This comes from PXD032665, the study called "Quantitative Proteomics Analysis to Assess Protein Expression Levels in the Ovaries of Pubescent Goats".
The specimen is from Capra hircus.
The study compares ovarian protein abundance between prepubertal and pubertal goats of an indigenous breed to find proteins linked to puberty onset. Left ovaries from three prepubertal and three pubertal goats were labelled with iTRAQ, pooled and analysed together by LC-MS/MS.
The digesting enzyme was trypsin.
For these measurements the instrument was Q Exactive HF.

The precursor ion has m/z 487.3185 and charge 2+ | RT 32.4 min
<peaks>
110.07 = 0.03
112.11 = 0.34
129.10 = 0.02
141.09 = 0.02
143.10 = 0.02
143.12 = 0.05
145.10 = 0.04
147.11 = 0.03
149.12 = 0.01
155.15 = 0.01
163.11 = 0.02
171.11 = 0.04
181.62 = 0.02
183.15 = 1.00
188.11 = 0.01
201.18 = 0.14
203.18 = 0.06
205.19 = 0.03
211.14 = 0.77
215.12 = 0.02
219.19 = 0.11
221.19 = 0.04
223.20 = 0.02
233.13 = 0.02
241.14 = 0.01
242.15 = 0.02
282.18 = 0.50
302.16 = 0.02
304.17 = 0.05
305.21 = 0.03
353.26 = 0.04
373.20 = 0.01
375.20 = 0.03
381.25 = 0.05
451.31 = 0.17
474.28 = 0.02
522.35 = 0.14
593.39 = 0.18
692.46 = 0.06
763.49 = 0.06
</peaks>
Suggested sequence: IPGLAAK(+304.21)
ID confidence: 0.80
Not ruled out: LPGLAAK(+304.21) (confidence 0.10)
Observed mass: 972.622 Da
Peaks accounted for for the leading candidate: 183.15 [a2+] | 211.14 [b2+] | 593.39 [y3+] | 451.31 [y1+] | 522.35 [y2+] | 763.49 [y5+] | 381.25 [b4+] | 143.12 [internal GL-CO] | 171.11 [internal GL] | 305.21 [whole tag] | 242.15 [internal GLA]